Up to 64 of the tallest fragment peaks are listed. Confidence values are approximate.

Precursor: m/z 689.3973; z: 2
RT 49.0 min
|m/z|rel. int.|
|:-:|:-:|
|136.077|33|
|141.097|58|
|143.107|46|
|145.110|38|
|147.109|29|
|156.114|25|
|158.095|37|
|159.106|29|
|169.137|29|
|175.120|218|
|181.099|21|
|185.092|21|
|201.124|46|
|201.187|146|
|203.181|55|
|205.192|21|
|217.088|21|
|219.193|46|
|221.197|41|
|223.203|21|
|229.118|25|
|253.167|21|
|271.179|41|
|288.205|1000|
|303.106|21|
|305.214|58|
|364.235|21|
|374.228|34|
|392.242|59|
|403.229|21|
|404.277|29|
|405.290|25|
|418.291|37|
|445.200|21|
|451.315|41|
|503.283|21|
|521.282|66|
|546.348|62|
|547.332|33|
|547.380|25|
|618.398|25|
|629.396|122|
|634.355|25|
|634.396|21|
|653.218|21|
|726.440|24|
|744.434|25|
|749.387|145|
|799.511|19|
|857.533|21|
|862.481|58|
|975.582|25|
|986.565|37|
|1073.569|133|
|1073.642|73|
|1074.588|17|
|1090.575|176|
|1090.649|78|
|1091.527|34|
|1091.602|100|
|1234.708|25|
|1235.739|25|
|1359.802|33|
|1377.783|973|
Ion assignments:
  175.120 y1 +R
  288.205 y2 +I
  403.229 y3 +D
  629.396 y5 +LL
  744.434 y6 +D
  986.565 y8 +EI
  392.242 b1 +[+304.2054]-S
  521.282 b2 +E
  749.387 b4 +ID
  862.481 b5 +L
  975.582 b6 +L
  1090.575 b7 +D
  158.095 y1-NH3
  271.179 y2-NH3
  503.283 b2-H2O
  1377.783 p
  201.124 internal-ID-CO
  229.118 internal-ID
  305.214 intact tag
Best candidate: [+304.2054]-SEIDLLDIR (confident)
Mods: an iTRAQ 8-plex tag on the N-terminus | Calculated monoisotopic mass: 1376.7818 Da | Matched intensity: 65% | Bonds covered: 8 of 8 | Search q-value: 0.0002 | Protein: Annexin A3 (ANXA3, P12429) | Organism: Homo sapiens | Observed mass: 1376.780 Da | Order taken from the database: none

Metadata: The sample material stems from Homo sapiens. Enzyme used for proteolysis: trypsin. Acquired on TripleTOF 5600.